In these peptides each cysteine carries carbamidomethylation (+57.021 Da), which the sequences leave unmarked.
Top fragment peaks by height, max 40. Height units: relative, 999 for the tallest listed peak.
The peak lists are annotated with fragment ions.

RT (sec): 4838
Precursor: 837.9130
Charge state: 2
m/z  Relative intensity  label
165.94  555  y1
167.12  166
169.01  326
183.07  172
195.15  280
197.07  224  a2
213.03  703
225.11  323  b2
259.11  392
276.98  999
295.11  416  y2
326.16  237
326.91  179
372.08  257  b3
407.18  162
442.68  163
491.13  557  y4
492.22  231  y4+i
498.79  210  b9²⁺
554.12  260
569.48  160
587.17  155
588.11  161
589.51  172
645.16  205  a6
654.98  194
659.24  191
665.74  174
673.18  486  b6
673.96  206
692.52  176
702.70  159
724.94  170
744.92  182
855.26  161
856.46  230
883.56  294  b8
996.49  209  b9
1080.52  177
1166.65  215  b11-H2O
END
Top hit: SHFGPFPLLTSPVEM[+15.9949]
Posterior probability: 0.99
Mods: oxidation on M15 | Calculated mass: 1673.8123 Da | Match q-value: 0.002 | Measured neutral mass: 1673.811 Da | Specificity: one end was not made by the enzyme

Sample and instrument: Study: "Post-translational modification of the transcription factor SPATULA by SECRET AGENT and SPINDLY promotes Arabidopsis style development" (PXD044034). This one is from Arabidopsis thaliana. Experimental condition: material: inflorescence. Enzyme: trypsin. Peptides were fragmented with HCD and the spectra were recorded on Orbitrap Fusion. Expect fragment mass errors of up to 0.5 m/z.